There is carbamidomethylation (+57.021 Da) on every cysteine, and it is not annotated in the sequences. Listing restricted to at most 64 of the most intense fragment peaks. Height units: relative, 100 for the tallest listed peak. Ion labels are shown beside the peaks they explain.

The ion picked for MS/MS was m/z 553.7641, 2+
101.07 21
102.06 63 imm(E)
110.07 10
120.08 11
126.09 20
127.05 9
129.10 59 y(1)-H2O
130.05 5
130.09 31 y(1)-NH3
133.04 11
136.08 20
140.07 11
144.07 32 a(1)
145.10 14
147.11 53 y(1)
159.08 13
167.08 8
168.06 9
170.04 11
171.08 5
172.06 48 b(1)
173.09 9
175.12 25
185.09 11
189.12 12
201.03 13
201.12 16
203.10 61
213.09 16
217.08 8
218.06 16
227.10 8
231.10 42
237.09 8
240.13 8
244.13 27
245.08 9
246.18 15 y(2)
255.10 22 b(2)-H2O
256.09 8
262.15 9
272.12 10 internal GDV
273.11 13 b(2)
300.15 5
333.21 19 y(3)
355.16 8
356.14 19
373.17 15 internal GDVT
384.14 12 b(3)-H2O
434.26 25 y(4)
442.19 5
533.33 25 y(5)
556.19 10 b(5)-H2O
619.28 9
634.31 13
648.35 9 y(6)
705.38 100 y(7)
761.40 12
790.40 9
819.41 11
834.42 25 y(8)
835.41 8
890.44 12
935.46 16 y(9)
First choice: [Acetyl]-ETEGDVTSVK
Posterior probability: 0.99
Modifications: acetylation on the N-terminus; Elemental formula: C45H75N11O21; Monoisotopic mass: 1105.5139 Da; Bonds covered: 9 of 9; From protein: T-complex protein 1 subunit theta (CCT8, P50990); Protein positions: 226-235; Organism: Homo sapiens; Residues whose order the peaks leave open: none

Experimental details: This sample is of Homo sapiens origin. Sample details: run type: fraction series; material: post-mortem brain tissue; clinical group: dementia; fraction: ERLIC fraction 18. Proteins were proteolysed with trypsin. Precursor fragmentation: HCD.